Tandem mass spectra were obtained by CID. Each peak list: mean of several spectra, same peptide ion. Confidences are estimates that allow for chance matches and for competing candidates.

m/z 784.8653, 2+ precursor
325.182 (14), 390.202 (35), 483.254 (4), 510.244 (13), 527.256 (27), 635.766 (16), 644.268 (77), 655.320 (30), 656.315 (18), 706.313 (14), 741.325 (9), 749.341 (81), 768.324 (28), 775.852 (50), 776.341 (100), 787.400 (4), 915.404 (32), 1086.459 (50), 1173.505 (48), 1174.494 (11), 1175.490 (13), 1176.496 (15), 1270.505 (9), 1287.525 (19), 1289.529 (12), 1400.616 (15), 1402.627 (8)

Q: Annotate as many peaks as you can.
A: 390.202 (y3 +SQR), 527.256 (y4 +H), 655.320 (y5 +Q), 915.404 (y7 +ME), 1086.459 (y9 +GN), 1173.505 (y10 +S), 1287.525 (y11 +N), 644.268 (y11^2), 1400.616 (y12 +I), 749.341 (y13^2 +P), 483.254 (b5), 510.244 (y4-NH3), 1270.505 (y11-NH3), 635.766 (y11-NH3^2), 768.324 (b8-NH3), 775.852 (precursor-H2O^2), 776.341 (precursor-NH3^2), 325.182 (int. PIN), 656.315 (y5+i), 1174.494 (y10+i), 1175.490 (y10+2i), 1176.496 (y10+3i)

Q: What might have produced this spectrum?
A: APINSGNMEQHSQR - confident

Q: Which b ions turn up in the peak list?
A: b5.

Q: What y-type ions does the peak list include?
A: y3, y4, y5, y7, y9, y10, y11, y12 and y13.

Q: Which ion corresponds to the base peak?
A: The signal at m/z 776.341 corresponds to precursor-NH3^2, namely the whole peptide after loss of ammonia.